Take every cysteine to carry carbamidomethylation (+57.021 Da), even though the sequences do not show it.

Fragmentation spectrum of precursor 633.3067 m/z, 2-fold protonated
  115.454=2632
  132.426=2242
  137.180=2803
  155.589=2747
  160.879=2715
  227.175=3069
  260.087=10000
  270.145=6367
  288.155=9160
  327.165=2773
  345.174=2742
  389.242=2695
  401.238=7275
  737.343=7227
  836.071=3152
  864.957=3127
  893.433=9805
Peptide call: SDGLGVSTCIEK (prob. 90%)
Precursor mass error: +1.5 ppm
Share of listed intensity explained: 60%
Backbone bonds with an ion: 4 of 11
Source protein: 3-oxoacyl-[acyl-carrier-protein] synthase I, chloroplastic (LOC112290697, A0A2K1JLB3)
Species: Physcomitrium patens
Measured neutral mass: 1264.599 Da
Fragment annotation:
  115.454=2632 (unassigned)
  132.426=2242 (unassigned)
  137.180=2803 (unassigned)
  155.589=2747 (unassigned)
  160.879=2715 (unassigned)
  227.175=3069 (unassigned)
  260.087=10000 (b3)
  270.145=6367 (int. VST-H2O)
  288.155=9160 (int. VST)
  327.165=2773 (unassigned)
  345.174=2742 (int. GVST)
  389.242=2695 (y3)
  401.238=7275 (unassigned)
  737.343=7227 (y6)
  836.071=3152 (unassigned)
  864.957=3127 (unassigned)
  893.433=9805 (y8)

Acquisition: Taxonomy: Physcomitrium patens. Sample details: material: protonema; treatment: high light; time: 1 h; mixed genotypes: wild type background (plastid roGFP2 sensor line) and gr1 knockout. The digest was prepared with trypsin. Fragmentation: HCD; instrument: Q Exactive.